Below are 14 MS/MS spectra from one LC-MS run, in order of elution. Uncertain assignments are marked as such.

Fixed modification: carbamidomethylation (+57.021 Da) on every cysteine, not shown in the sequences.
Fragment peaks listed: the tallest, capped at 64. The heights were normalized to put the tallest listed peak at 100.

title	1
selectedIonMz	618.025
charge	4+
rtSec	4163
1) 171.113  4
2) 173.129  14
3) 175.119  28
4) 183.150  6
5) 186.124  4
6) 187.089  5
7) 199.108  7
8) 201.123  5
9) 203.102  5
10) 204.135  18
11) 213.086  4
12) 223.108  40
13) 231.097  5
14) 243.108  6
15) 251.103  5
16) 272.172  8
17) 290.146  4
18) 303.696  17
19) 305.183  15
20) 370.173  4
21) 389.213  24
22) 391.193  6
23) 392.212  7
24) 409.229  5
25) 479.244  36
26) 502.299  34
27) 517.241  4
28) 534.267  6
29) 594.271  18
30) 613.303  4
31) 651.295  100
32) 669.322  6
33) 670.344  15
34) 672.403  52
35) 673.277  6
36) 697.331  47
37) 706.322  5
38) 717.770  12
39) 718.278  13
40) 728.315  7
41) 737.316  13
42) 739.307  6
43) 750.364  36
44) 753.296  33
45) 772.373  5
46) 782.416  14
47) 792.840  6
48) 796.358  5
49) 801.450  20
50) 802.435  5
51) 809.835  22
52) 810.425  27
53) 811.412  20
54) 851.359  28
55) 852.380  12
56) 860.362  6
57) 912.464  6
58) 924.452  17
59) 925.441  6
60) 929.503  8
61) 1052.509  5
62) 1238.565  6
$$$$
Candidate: SYKSDWTQADVDALTVGDSSTGK with a potassium ion in place of a proton (+37.956 Da); the site is not settled
Confidence in the match: 0.90
Matched peaks: internal TV-CO 173.13; y2-H2O 186.12; internal TV 201.12; y2 204.14; a2 223.11; b2 251.10; y3 305.18; y4 392.21; y5 479.24; internal KSDW 517.24; y6 594.27; y7 651.30; b12^2 717.77; b12^2+i 718.28; y15-H2O^2 728.32; y15^2 737.32; y8 750.36; b13^2 753.30; y16-NH3^2 792.84; b14^2 809.84; b7-NH3 851.36; b15^2 860.36

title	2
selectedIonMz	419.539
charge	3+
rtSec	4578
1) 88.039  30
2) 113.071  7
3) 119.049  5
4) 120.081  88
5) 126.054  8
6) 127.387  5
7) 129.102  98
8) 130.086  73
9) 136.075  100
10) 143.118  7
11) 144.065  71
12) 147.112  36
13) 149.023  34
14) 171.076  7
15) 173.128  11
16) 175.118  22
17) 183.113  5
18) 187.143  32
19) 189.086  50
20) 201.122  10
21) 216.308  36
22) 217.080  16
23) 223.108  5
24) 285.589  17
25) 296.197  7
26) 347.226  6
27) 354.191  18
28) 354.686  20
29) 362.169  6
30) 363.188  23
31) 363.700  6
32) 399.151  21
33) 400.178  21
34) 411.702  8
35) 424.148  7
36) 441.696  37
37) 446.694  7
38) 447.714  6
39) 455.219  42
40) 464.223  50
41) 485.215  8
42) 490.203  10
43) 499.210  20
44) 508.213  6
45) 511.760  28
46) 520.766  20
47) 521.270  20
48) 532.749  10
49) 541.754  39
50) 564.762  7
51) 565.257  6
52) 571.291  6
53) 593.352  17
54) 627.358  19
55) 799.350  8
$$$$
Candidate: DTLSDINLSIK with a calcium ion in place of two protons (+37.947 Da) (unlocalised)
Confidence in the match: 0.90
Matched peaks: a1 88.04; y1-H2O 129.10; y1-NH3 130.09; y1 147.11; a2 189.09; b2 217.08; y3 347.23; y7-H2O^2 411.70; y8-H2O^2 455.22; y8^2 464.22; y9-H2O^2 511.76; y9^2 520.77; y9^2+i 521.27; y10^2 571.29

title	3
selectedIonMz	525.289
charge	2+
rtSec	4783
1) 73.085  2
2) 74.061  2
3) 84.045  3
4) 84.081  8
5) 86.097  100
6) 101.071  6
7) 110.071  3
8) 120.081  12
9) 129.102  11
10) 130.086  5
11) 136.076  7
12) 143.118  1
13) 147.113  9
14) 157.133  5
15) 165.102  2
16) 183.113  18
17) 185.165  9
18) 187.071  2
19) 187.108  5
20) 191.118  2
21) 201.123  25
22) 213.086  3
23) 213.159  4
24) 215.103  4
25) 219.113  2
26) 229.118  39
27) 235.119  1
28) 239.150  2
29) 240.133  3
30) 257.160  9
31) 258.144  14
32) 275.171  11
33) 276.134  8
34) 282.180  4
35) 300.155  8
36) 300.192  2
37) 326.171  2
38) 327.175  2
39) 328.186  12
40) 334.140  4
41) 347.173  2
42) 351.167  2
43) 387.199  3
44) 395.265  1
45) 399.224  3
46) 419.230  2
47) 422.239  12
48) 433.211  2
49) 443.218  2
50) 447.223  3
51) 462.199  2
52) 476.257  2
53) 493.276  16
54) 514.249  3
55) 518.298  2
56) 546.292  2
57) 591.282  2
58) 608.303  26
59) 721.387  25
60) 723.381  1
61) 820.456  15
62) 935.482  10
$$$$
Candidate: LDVLDAFQK isolated at M+1
Confidence in the match: 0.99
Matched peaks: Imm-Q-NH3 84.05; Imm-K-NH3 84.08; Imm-L/I 86.10; Imm-Q 101.07; Imm-F 120.08; y1-H2O 129.10; y1-NH3 130.09; y1 147.11; internal VL-CO 185.17; internal DA 187.07; internal DV-CO 187.11; internal AF-CO 191.12; a2 201.12; internal VL 213.16; internal DV 215.10; internal AF 219.11; b2 229.12; y2-H2O 257.16; y2-NH3 258.14; y2 275.17; internal FQ 276.13; internal LDA 300.16; a3 300.19; b3 328.19; internal DAF 334.14; internal AFQ 347.17; internal VLDA 399.22; y3 422.24; internal LDAF 447.22; internal DAFQ 462.20; y4 493.28; y5-NH3 591.28; y5 608.30; y6 721.39; y7 820.46; y8 935.48

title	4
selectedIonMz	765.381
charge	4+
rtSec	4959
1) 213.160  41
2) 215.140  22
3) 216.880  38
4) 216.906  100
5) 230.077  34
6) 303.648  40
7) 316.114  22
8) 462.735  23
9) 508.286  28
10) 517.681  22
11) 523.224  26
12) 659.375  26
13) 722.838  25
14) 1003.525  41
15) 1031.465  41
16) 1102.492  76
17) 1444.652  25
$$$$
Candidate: VLAPSDEN(deam)PRYTVLGDPTEACLNVVAEK
Confidence in the match: 0.45
Alternative assignments: VLAPSDENPRYTVLGDPTEACLNVVAEK isolated at M+1 (0.15)
The 1 Da shift has two readings: isotope or deamidation.
Matched peaks under the best match: b2 213.16; y6 659.38; y9 1003.53

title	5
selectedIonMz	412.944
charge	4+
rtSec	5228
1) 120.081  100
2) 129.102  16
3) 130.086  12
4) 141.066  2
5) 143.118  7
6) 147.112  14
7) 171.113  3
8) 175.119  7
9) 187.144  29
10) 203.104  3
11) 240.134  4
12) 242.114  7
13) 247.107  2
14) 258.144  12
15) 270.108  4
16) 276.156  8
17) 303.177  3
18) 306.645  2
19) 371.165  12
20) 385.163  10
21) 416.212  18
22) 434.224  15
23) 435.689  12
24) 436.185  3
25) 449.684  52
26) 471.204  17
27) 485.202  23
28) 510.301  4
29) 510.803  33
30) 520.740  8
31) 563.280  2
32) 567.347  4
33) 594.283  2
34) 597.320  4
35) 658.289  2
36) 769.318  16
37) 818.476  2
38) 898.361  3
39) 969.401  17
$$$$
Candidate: VNLQFEEAVFGTEK + a calcium ion in place of two protons (+37.947 Da) (site open)
Confidence in the match: 0.40
Matched peaks: Imm-F 120.08; y1-H2O 129.10; y1-NH3 130.09; internal AV-CO 143.12; y1 147.11; internal AV 171.11; y2-H2O 258.14; y2 276.16; y4-H2O 416.21; y4 434.22; y5-H2O 563.28; b6 769.32; b7 898.36; b8 969.40

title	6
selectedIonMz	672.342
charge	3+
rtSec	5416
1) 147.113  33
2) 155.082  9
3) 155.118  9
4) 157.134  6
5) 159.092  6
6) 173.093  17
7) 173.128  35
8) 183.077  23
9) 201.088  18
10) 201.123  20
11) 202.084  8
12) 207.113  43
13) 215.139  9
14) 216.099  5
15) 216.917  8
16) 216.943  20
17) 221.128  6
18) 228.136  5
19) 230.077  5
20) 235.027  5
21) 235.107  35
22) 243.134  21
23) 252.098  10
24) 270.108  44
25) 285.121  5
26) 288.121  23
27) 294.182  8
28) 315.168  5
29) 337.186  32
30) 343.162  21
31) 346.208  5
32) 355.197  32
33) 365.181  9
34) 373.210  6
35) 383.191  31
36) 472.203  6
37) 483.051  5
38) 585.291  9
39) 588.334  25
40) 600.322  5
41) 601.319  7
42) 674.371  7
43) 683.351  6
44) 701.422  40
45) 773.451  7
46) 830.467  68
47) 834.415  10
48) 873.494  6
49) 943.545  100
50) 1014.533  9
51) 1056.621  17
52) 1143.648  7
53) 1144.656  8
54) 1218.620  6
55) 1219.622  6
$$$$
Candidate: YAISNTFGFGGHN(deam)AVLAFK
Confidence in the match: 0.70
Matched peaks: y1 147.11; a2 207.11; b2 235.11; y2 294.18; y13^2 683.35; y16^2 834.42; y10 1014.53; y12 1218.62; y12+i 1219.62

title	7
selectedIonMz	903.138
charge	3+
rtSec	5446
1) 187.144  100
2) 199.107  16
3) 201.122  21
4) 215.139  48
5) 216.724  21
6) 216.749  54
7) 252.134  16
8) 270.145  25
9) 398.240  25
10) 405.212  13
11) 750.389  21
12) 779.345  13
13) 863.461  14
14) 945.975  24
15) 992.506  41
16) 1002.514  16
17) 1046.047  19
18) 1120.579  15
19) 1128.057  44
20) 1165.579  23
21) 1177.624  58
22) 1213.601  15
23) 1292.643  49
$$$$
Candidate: ALPTAYSIASAQQLN(deam)GKELSFNNIR
Confidence in the match: 0.90
Matched peaks: y6 750.39; y7 863.46; y17^2 945.98; y8 992.51; y18^2 1002.51; y19^2 1046.05; y9 1120.58; y10 1177.62; y22^2 1213.60; y11 1292.64

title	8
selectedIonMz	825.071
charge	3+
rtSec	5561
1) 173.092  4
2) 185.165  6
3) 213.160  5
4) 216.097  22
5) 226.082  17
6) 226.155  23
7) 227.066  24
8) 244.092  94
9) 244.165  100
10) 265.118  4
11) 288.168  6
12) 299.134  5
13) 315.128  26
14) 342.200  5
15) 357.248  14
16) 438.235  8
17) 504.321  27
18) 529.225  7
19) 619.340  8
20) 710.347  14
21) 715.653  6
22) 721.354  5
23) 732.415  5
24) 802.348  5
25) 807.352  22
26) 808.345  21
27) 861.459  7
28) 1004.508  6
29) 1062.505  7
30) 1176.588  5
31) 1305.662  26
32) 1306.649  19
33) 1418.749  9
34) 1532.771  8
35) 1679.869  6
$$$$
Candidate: DQATNTYFNISDNKEIN(deam)FLPK
Confidence in the match: 0.98
Matched peaks: internal AT 173.09; a2 216.10; b2-H2O 226.08; y2-H2O 226.16; b2-NH3 227.07; b2 244.09; y2 244.17; internal TY 265.12; b3 315.13; y3 357.25; y4 504.32; y5 619.34; y6 732.42; y7 861.46; y11 1305.66; y12 1418.75; y13 1532.77; y14 1679.87

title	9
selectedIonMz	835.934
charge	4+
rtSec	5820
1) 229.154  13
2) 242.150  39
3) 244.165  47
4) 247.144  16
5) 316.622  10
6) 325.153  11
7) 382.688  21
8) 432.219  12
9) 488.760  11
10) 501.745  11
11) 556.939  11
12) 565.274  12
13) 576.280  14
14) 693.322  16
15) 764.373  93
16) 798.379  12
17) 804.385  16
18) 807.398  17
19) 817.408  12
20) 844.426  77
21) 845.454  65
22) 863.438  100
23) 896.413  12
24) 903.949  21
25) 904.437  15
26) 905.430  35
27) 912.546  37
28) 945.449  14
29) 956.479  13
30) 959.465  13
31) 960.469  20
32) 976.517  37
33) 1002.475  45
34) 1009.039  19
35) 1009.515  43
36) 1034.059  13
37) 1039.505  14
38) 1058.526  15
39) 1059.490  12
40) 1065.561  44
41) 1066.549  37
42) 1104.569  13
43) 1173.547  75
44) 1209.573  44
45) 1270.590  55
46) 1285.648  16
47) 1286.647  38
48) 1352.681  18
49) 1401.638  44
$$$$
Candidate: none found

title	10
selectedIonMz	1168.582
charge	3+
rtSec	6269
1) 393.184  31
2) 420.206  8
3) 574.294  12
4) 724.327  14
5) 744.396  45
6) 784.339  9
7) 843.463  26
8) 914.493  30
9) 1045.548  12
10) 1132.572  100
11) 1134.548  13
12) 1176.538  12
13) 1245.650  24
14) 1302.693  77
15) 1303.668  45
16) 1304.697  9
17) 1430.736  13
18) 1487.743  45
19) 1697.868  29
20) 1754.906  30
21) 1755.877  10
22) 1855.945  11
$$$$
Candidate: TPGHPEYGHTVGVDVTTGPLGQGISMAVGLAQAER isolated at M+1
Confidence in the match: 0.90
Matched peaks: b4 393.18; y5 574.29; b14^2 724.33; y7 744.40; y8 843.46; y9 914.49; y10 1045.55; y11 1132.57; b11 1176.54; y12 1245.65; y13 1302.69; y14 1430.74; y15 1487.74; y17 1697.87; y18 1754.91; y19 1855.95

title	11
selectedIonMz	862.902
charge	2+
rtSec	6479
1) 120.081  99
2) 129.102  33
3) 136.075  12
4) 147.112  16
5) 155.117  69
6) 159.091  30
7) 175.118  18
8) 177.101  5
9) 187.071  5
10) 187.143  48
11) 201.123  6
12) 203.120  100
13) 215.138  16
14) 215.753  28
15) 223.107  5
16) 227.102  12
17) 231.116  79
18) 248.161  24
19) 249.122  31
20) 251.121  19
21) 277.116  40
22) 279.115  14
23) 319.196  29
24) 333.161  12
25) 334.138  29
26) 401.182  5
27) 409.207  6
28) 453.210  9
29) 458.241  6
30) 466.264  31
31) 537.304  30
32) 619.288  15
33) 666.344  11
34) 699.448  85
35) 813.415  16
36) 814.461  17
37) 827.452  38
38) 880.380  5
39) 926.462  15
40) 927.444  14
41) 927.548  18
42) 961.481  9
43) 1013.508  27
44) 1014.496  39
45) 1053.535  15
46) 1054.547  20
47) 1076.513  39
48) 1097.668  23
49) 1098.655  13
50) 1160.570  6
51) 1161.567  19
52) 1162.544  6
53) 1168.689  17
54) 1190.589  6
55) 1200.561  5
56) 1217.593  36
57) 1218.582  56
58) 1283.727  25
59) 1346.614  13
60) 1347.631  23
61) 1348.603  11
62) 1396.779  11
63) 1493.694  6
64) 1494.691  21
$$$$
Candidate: VMFEGFSNFQ(deam)AFATK
Confidence in the match: 0.99
Matched peaks: Imm-F 120.08; y1-H2O 129.10; y1 147.11; a2 203.12; b2 231.12; y2 248.16; y3 319.20; internal FEG 334.14; y4 466.26; y5 537.30; y6 666.34; y7 813.42; y8 927.44; y9 1014.50; y10 1161.57; y11-H2O 1200.56; y11 1218.58; y12 1347.63; y13 1494.69

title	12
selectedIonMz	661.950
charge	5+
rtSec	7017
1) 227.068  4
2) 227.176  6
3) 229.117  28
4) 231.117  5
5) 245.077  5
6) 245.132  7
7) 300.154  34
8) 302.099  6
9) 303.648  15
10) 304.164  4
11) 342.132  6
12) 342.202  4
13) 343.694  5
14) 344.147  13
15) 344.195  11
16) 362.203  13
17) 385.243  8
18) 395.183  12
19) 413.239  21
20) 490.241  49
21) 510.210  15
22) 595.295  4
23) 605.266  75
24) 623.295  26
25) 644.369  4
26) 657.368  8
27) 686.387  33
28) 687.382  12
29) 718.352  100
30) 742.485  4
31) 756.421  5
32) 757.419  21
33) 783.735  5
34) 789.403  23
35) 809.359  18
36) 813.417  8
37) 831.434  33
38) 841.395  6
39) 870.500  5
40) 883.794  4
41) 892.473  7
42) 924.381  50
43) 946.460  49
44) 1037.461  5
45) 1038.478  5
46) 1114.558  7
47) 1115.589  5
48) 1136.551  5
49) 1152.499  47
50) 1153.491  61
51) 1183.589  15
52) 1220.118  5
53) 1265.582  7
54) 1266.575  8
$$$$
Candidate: LADIIMVLAPDEIQKDIYKDEIAPNLSAGK plus a sodium ion in place of a proton (+21.982 Da), site not determined
Confidence in the match: 0.40
Matched peaks: b3 300.15; internal DII 342.20; y7^2 343.69; y4-H2O 344.20; y4 362.20; a4 385.24; b4 413.24; b6 657.37; y7 686.39; b7 756.42; y8 757.42; y21^3 789.40; y9 870.50; y24^3 883.79; y16^2 892.47; y11 1114.56; y21^2 1183.59

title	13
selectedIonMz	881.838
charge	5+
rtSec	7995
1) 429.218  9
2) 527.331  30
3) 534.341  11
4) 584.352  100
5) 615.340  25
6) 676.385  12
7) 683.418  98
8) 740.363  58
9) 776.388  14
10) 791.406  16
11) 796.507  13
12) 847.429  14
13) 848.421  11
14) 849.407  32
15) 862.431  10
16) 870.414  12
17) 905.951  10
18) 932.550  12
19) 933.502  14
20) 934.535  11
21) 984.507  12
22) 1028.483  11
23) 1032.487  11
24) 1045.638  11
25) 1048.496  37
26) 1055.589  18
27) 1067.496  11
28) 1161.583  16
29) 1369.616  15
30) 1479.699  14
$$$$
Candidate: TVMPIPEGNITDKDVDNVLANLDEIFAPGQLNHSDQINEK isolated at M+1
Confidence in the match: 0.40
Alternative assignments: TVMPIPEGNITDKDVDN(deam)VLANLDEIFAPGQLNHSDQINEK (0.05); TVMPIPEGNITDKDVDNVLAN(deam)LDEIFAPGQLNHSDQINEK (0.05); TVMPIPEGN(deam)ITDKDVDNVLANLDEIFAPGQLNHSDQINEK (0.05)
The 1 Da shift has two readings: isotope or deamidation.
Matched peaks under the best match: b4 429.22; y13^2 740.36; y15^2 849.41; y16^2 905.95; y9-NH3 1067.50; y13 1479.70

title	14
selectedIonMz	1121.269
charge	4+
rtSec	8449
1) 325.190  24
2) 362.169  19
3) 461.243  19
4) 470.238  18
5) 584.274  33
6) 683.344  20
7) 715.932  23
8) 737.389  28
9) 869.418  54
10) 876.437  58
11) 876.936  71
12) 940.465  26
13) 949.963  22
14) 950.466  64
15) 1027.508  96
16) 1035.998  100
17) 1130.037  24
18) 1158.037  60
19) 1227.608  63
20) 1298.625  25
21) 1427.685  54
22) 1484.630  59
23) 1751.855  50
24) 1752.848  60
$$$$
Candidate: VFVDYLNNCTEEVILDDQGWGDFPVQEASLSAWVNKDAH isolated at M+1
Confidence in the match: 0.65
Alternative assignments: VFVDYLNNCTEEVILDDQ(deam)GWGDFPVQEASLSAWVNKDAH (0.05); VFVDYLNNCTEEVILDDQGWGDFPVQ(deam)EASLSAWVNKDAH (0.05)
Matched peaks under the best match: internal FVD 362.17; b4 461.24; y4 470.24; y5 584.27; y6 683.34; b6 737.39; y7 869.42; y16^2 876.44; y16^2+i 876.94; y8 940.47; y17^2 949.96; y17^2+i 950.47; y9 1027.51; y19^2 1036.00; y11 1227.61; y12 1298.63; y13 1427.69; b12 1484.63; y16 1751.86; y16+i 1752.85

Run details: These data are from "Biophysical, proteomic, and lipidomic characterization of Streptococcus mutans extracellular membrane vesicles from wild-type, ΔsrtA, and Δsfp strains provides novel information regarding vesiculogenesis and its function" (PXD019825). Species of origin: Streptococcus mutans serotype C. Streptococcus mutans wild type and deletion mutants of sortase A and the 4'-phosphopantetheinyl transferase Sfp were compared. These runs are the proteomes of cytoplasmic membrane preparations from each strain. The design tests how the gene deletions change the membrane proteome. The sample: material: cytoplasmic membrane; medium: Terleckyj defined medium; genotype: srtA deletion. Proteins were cut into peptides with trypsin. Instrument | Q Exactive HF.